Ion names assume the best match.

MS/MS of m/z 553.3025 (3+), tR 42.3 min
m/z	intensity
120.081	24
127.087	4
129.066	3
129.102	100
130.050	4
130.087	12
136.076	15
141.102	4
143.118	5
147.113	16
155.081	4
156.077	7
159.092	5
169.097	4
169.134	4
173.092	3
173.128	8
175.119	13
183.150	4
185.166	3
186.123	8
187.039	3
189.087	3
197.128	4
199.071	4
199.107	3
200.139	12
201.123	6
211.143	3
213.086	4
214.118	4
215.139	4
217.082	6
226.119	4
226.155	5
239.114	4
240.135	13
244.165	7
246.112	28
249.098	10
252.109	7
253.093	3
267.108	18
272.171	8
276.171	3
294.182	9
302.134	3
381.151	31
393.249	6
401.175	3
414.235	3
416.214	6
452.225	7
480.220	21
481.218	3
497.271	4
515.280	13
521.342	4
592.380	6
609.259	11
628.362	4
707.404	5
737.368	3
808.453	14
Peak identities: y1 +K 147.113, y2 +F 294.182, y3 +V 393.249, y3(2+) 197.128, y4 +K 521.342, y5 +A 592.380, y6 +D 707.404, y7 +T 808.453, b1 +(+42.01)-S 130.050, b2 +H 267.108, b3 +N 381.151, b4 +V 480.220, b5 +E 609.259, b6 +K 737.368, y1-18 129.102, y1-17 130.087, y2-18 276.171, b2-18 249.098, a2 239.114, a4 452.225, int. DAKV 414.235, int. TDAK 416.214, immonium F 120.081
Top hit: (+42.01)-SHNVEKITDAKVFK
Conf.: firm
Calculated monoisotopic mass: 1656.8835 Da
Error: +1.3 ppm
Matched intensity: 56%
Bond coverage: 13 of 13
Neutral mass: 1656.886 Da

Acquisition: Cleavage enzyme: trypsin. Source instrument: Q Exactive HF.